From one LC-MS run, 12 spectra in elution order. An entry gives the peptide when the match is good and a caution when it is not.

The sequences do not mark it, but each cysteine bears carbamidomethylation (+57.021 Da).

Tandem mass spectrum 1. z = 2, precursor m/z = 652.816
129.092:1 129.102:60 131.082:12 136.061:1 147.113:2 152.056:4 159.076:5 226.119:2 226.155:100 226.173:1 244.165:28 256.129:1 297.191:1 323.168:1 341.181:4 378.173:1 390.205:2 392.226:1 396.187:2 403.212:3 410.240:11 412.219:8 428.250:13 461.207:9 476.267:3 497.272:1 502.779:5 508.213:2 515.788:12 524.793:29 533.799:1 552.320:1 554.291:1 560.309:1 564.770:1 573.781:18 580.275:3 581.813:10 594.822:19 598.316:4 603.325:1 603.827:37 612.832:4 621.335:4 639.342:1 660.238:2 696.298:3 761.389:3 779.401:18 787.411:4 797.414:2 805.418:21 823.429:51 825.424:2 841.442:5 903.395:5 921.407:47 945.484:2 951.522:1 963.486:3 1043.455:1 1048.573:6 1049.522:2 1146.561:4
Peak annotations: {"y(1) +K": 147.113, "y(2) +P": 244.165, "y(4) +PS": 428.250, "y(6) +TS[Phospho]": 696.298, "y(8) +PQ": 921.407, "y(8)++": 461.207, "y(10) +PK": 1146.561, "y(10)++": 573.781, "b(2) +SA": 159.076, "b(3) +P": 256.129, "y(1)-H2O": 129.102, "y(2)-H2O": 226.155, "y(4)-H2O": 410.240, "y(5)-H3PO4": 497.272, "y(6)-H3PO4": 598.316, "y(8)-H3PO4": 823.429, "y(8)-H2O": 903.395, "y(8)-H3PO4++": 412.219, "y(9)-H3PO4": 951.522, "y(9)-H3PO4++": 476.267, "y(10)-H3PO4": 1048.573, "y(10)-H3PO4++": 524.793, "y(10)-H2O++": 564.770, "y(11)-H3PO4++": 560.309, "b(8)-H3PO4": 779.401, "b(8)-H3PO4++": 390.205, "b(10)-H3PO4": 963.486, "b(10)-H2O": 1043.455, "a(2)": 131.082, "precursor-H3PO4++": 603.827, "internal PQ": 226.119, "internal APK": 297.191}
Rank 1: SAPKPQTS[Phospho]PSPK (prob. 0.50); else SAPKPQTSPS[Phospho]PK (prob. 0.45)

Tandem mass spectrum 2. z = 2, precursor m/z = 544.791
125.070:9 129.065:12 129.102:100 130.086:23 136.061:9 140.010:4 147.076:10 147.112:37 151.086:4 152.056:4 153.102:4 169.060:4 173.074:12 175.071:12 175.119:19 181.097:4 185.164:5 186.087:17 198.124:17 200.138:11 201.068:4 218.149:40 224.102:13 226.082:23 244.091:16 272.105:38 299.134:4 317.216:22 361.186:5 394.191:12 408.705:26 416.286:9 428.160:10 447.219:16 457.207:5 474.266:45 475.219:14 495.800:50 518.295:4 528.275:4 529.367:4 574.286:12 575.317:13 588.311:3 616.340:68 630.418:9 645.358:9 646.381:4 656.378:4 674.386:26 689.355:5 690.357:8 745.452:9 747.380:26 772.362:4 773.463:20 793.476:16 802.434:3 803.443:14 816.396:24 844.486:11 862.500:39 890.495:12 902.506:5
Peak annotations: {"y(1) +K": 147.112, "y(2) +A": 218.149, "y(3) +V": 317.216, "y(4) +V": 416.286, "y(5) +L": 529.367, "y(6) +T": 630.418, "y(7) +Y": 793.476, "b(6)": 772.362, "y(1)-H2O": 129.102, "y(1)-NH3": 130.086, "y(2)-H2O": 200.138, "y(8)-H3PO4": 862.500, "b(2)-H3PO4": 198.124, "b(3)-H3PO4": 361.186, "b(5)-H3PO4": 575.317, "b(6)-H3PO4": 674.386, "b(7)-H3PO4": 773.463, "b(8)-H3PO4": 844.486, "precursor-H3PO4++": 495.800}
Rank 1: KS[Phospho]YTLVVAK (prob. 0.99)
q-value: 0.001
Peptide ends: one end was not made by the enzyme

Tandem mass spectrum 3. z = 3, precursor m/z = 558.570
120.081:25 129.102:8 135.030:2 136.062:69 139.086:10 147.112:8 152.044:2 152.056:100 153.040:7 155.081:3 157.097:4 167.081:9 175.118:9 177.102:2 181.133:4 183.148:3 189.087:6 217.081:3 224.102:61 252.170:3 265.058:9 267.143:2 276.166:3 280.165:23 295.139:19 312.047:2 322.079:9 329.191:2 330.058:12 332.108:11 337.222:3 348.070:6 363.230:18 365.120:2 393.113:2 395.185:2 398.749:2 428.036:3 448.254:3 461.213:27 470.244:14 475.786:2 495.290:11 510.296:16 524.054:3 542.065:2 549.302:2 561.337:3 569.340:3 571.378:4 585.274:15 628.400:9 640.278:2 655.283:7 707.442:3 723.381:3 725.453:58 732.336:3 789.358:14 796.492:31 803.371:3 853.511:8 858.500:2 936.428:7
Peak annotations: {"y(1) +R": 175.118, "y(2) +T": 276.166, "y(4) +GH": 470.244, "y(5) +D": 585.274, "y(6) +F": 732.336, "y(7) +G": 789.358, "y(7)++": 395.185, "y(8) +F": 936.428, "b(2) +S[Phospho]P": 265.058, "b(2)-H3PO4": 167.081, "b(3)-H3PO4": 280.165, "immonium F": 120.081}
Rank 1: S[Phospho]PISN[Deamidated]GTFGFDGHTR (prob. 0.90)

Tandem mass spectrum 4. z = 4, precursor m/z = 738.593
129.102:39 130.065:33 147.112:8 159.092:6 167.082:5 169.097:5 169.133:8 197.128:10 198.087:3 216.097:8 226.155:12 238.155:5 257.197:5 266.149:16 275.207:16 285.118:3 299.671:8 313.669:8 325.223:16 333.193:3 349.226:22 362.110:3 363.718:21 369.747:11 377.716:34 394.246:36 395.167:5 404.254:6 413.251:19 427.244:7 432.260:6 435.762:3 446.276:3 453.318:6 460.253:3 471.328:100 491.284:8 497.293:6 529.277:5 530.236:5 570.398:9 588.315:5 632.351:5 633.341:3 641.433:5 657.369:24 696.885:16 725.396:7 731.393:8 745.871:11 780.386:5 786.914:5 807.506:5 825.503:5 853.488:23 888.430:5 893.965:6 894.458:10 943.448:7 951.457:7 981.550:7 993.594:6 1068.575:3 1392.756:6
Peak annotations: {"y(1) +K": 147.112, "y(2) +K": 275.207, "y(4) +PV": 471.328, "y(5) +V": 570.398, "y(6) +A": 641.433, "y(7)++ +P": 369.747, "y(13)++": 745.871, "b(2) +KP": 226.155, "b(4) +PA": 394.246, "y(1)-H2O": 129.102, "y(2)-H2O": 257.197, "y(4)-H2O": 453.318, "y(8)-H3PO4": 807.506, "y(8)-H3PO4++": 404.254, "y(9)-H3PO4": 993.594, "y(9)-H3PO4++": 497.293, "y(13)-H3PO4": 1392.756, "y(13)-H3PO4++": 696.885, "y(14)-H3PO4++": 780.386, "b(7)-H3PO4": 657.369, "b(8)-H3PO4++": 377.716, "b(9)-H3PO4": 853.488, "b(10)-H3PO4": 981.550, "b(11)-H3PO4": 1068.575, "internal PA": 169.097, "internal PV-CO": 169.133, "internal PV": 197.128, "internal QS-H2O": 198.087, "internal QS": 216.097, "internal PPA": 266.149, "internal PVK": 325.223, "internal PPS[Phospho]": 362.110, "internal PPAPP": 460.253, "immonium W": 159.092}
Rank 1: KPPAPPS[Phospho]PVQSQS[Phospho]PSTNWS[Phospho]PAVPVKK (prob. 0.98)

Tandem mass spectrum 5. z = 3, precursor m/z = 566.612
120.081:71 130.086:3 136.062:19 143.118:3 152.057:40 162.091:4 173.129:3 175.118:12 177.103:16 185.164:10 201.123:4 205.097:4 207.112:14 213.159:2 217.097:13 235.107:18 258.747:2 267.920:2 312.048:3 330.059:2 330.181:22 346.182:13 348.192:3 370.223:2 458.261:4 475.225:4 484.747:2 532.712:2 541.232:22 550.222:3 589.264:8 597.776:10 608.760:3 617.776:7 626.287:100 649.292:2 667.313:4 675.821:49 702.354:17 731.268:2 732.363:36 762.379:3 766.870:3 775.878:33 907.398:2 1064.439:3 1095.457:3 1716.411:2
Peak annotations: {"y(1) +R": 175.118, "y(3) +GN": 346.182, "y(4) +E": 475.225, "y(5) +N": 589.264, "y(6) +L": 702.354, "y(10)++": 541.232, "y(11)++ +I": 597.776, "y(12)++ +G": 626.287, "y(13)++ +V": 675.821, "y(14)++ +L": 732.363, "y(15)++ +S": 775.878, "b(2) +FS": 235.107, "b(3) +L": 348.192, "y(10)-NH3": 1064.439, "y(12)-NH3++": 617.776, "y(13)-NH3++": 667.313, "y(15)-H2O++": 766.870, "b(2)-H2O": 217.097, "b(3)-H2O": 330.181, "a(2)": 207.112, "internal SL-CO": 173.129, "internal LV-CO": 185.164, "internal SL": 201.123, "internal LV": 213.159, "immonium F": 120.081}
Rank 1: FSLVGIGGQDLNEGNR + a sodium ion in place of a proton (+21.982 Da) (site open) (prob. 0.90)

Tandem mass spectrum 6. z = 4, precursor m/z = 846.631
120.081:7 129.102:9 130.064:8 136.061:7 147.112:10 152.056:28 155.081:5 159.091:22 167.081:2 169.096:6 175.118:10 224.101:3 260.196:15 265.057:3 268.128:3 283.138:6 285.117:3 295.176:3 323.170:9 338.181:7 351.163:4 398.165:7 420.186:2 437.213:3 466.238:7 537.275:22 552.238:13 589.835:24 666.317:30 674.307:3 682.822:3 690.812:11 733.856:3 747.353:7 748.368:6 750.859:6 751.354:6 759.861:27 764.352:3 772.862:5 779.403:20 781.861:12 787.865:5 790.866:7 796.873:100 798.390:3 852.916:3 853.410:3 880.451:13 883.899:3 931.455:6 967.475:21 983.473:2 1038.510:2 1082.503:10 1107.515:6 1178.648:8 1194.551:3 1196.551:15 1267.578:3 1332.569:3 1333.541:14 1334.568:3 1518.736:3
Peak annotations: {"y(1) +R": 175.118, "y(2) +Y": 338.181, "y(3) +Q": 466.238, "y(4) +A": 537.275, "y(5) +E": 666.317, "y(6) +L": 779.403, "y(7) +T": 880.451, "y(8) +S": 967.475, "y(9) +D": 1082.503, "y(10) +N": 1196.551, "y(11) +A": 1267.578, "y(12)++ +P": 682.822, "y(14)++ +PG": 759.861, "b(2) +S[Phospho]P": 265.057, "y(12)-NH3++": 674.307, "y(14)-H2O++": 750.859, "y(14)-NH3++": 751.354, "b(2)-H3PO4": 167.081, "b(3)-H3PO4": 268.128, "b(13)-H3PO4++": 690.812, "b(14)-H3PO4++": 747.353, "b(15)-H3PO4++": 790.866, "b(16)-H3PO4++": 883.899, "internal PG": 155.081, "internal PA": 169.096, "internal PAN": 283.138, "internal PGPA": 323.170, "internal PAND": 398.165, "internal PGPAN": 437.213, "internal PGPAND": 552.238, "immonium W": 159.091}
Rank 1: S[Phospho]PTTSPIYHNGQDLSWPGPANDSTLEAQYR selected as M+1 (prob. 0.80); else SPTTS[Phospho]PIYHNGQDLSWPGPANDSTLEAQYR selected as M+1 (prob. 0.15)

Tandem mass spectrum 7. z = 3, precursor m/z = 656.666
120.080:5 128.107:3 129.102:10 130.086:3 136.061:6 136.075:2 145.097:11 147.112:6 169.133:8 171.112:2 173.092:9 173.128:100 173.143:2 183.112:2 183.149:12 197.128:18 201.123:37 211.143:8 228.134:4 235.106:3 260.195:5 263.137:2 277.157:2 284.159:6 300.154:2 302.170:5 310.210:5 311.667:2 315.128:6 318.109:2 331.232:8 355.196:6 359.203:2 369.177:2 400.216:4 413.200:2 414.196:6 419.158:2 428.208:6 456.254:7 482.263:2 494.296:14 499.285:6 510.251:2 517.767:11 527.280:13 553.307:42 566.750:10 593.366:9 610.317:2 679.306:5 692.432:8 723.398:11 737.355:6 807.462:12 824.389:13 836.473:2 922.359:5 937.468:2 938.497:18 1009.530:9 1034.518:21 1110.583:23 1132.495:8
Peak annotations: {"y(3) +PSR": 359.203, "y(4) +P": 456.254, "y(5) +P": 553.307, "y(5)++": 277.157, "y(8) +SDS[Phospho]": 922.359, "y(10) +PL": 1132.495, "y(10)++": 566.750, "b(2) +VA": 171.112, "b(3) +E": 300.154, "b(4) +N": 414.196, "b(5) +I": 527.280, "b(7) +PV": 723.398, "y(6)-H3PO4++": 311.667, "y(7)-H3PO4": 737.355, "y(7)-H3PO4++": 369.177, "y(8)-H3PO4": 824.389, "y(9)-H3PO4": 937.468, "y(10)-H3PO4": 1034.518, "y(10)-H3PO4++": 517.767, "b(5)-NH3": 510.251, "a(5)": 499.285, "internal IPV": 310.210, "internal AEN": 315.128, "internal PLSD": 413.200, "internal AENI": 428.208}
Rank 1: VAENIPVIPLSDS[Phospho]PPPSR (prob. 0.98)
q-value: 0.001
Peptide ends: one end was not made by the enzyme

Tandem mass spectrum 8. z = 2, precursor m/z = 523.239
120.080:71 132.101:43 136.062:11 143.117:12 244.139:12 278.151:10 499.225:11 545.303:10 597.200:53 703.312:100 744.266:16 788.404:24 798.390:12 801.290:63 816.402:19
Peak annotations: {"y(1) +L": 132.101, "b(2) +RS": 244.139, "b(5) +S[Phospho]AD": 597.200, "b(6) +F": 744.266, "b(7) +G": 801.290, "b(5)-H3PO4": 499.225, "b(7)-H3PO4": 703.312, "b(8)-H3PO4": 816.402, "immonium F": 120.080}
Rank 1: RSS[Phospho]ADFGLL (prob. 0.85); else RS[Phospho]SADFGLL (prob. 0.10)
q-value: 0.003
Peptide ends: one end was not made by the enzyme

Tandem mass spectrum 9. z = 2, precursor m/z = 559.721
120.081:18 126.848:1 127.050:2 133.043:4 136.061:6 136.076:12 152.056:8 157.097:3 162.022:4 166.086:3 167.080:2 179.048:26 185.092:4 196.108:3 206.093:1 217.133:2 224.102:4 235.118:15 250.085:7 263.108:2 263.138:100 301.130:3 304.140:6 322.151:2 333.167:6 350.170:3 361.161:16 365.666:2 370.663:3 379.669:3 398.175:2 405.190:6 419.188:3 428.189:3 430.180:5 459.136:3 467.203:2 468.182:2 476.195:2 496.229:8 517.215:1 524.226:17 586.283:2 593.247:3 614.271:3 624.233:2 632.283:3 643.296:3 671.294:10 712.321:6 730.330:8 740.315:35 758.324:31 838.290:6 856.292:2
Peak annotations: {"y(1) +F": 166.086, "y(2) +P": 263.138, "y(3) +S": 350.170, "b(4)": 459.136, "b(7) +YFS": 856.292, "b(2)-H3PO4": 127.050, "b(3)-H3PO4": 224.102, "b(4)-H3PO4": 361.161, "b(5)-H3PO4": 524.226, "b(6)-H3PO4": 671.294, "b(7)-H3PO4": 758.324, "b(7)-H2O": 838.290, "b(7)-H3PO4++": 379.669, "b(8)-H3PO4++": 428.189, "internal SP-CO": 157.097, "internal SP-H2O": 167.080, "internal SP": 185.092, "internal PH": 235.118, "internal HY": 301.130, "internal PHYFS": 632.283, "immonium F": 120.081, "immonium Y": 136.076}
Rank 1: GS[Phospho]PHYFSPF (prob. 0.99)
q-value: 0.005
Peptide ends: one end was not made by the enzyme

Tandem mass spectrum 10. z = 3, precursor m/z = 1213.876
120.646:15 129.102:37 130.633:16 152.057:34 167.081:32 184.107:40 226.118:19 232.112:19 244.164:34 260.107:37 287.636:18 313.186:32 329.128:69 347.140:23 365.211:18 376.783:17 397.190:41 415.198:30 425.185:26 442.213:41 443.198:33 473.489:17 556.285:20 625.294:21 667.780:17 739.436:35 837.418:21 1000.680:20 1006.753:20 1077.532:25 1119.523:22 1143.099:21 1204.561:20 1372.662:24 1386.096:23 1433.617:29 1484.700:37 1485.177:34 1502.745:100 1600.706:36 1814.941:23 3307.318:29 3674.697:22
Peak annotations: {"y(2) +PK": 244.164, "y(7)": 837.418, "y(14)": 1600.706, "b(2) +QM": 260.107, "b(3) +S": 347.140, "b(21)++": 1119.523, "y(1)-H2O": 129.102, "y(3)-H3PO4": 313.186, "y(7)-H3PO4": 739.436, "y(14)-H3PO4": 1502.745, "y(17)-H3PO4": 1814.941, "y(28)-H3PO4++": 1485.177, "b(3)-H2O": 329.128, "b(4)-H2O": 442.213, "b(4)-NH3": 443.198, "b(5)-NH3": 556.285, "a(2)": 232.112}
Rank 1: QMSIISLASMN[Deamidated]SDCSTPSKPTSESFDLELAS[Phospho]PK (prob. 0.65); else QMSIISLASMNSDCSTPSKPTSESFDLELAS[Phospho]PK selected as M+1 (prob. 0.25)

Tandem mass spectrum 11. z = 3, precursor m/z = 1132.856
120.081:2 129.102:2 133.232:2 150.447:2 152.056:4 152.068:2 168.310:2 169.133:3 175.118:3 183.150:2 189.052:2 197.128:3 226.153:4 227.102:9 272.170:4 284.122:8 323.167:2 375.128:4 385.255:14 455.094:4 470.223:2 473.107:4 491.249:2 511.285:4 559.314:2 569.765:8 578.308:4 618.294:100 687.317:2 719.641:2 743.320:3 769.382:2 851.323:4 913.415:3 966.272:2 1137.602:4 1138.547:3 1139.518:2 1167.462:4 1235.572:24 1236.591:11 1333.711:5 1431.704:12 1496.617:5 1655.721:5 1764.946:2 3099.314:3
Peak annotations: {"y(1) +R": 175.118, "y(2) +P": 272.170, "y(3) +L": 385.255, "y(5) +Y[Phospho]D": 743.320, "y(7) +GL": 913.415, "y(9) +PQ": 1138.547, "y(9)++": 569.765, "y(10) +P": 1235.572, "y(10)++": 618.294, "y(12) +PV": 1431.704, "b(12)": 1496.617, "b(2)-H2O": 197.128, "internal PK": 226.153, "internal EP": 227.102, "internal PEG": 284.122, "internal DPKE": 470.223}
Rank 1: LTDPKEDPIY[Phospho]DEPEGLAPVPPQGLY[Phospho]DLPR selected as M+2 (prob. 0.60); else LT[Phospho]DPKEDPIYDEPEGLAPVPPQGLY[Phospho]DLPR selected as M+2 (prob. 0.25)

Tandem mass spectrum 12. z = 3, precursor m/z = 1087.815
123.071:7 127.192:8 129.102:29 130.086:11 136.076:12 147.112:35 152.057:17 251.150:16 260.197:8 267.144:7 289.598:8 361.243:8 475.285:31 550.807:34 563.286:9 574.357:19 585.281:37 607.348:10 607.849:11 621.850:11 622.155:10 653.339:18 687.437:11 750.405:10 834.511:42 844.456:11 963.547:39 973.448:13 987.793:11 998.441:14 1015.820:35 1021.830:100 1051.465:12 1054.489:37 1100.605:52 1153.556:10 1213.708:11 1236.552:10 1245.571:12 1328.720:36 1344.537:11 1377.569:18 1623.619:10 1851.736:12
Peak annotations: {"y(1) +K": 147.112, "y(2) +L": 260.197, "y(3) +T": 361.243, "y(4) +N": 475.285, "y(5) +V": 574.357, "y(6) +L": 687.437, "y(7) +F": 834.511, "y(8) +E": 963.547, "y(9) +H": 1100.605, "y(9)++": 550.807, "y(10)++ +L": 607.348, "y(11) +D": 1328.720, "y(21)++": 1245.571, "y(1)-H2O": 129.102, "y(1)-NH3": 130.086, "y(21)-H2O++": 1236.552, "b(5)-H3PO4": 585.281, "precursor-H3PO4+++": 1054.489, "internal LH": 251.150, "immonium Y": 136.076, "y(10)++ iso1": 607.849}
Rank 1: MLS[Phospho]RDSSQEYTDS[Phospho]TGIDLHEFLVNTLK selected as M+2 (prob. 0.20); else MLS[Phospho]RDSSQEY[Phospho]TDSTGIDLHEFLVNTLK selected as M+2 (prob. 0.20); else MLS[Phospho]RDSS[Phospho]QEYTDSTGIDLHEFLVNTLK selected as M+2 (prob. 0.20); else MLS[Phospho]RDSSQEYT[Phospho]DSTGIDLHEFLVNTLK selected as M+2 (prob. 0.10)

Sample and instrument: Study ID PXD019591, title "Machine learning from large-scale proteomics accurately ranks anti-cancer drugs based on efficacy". Sample origin: Homo sapiens. Experimental condition: material: cancer cell line. Proteins were proteolysed with trypsin. Instrument = Q Exactive Plus; fragmentation = HCD.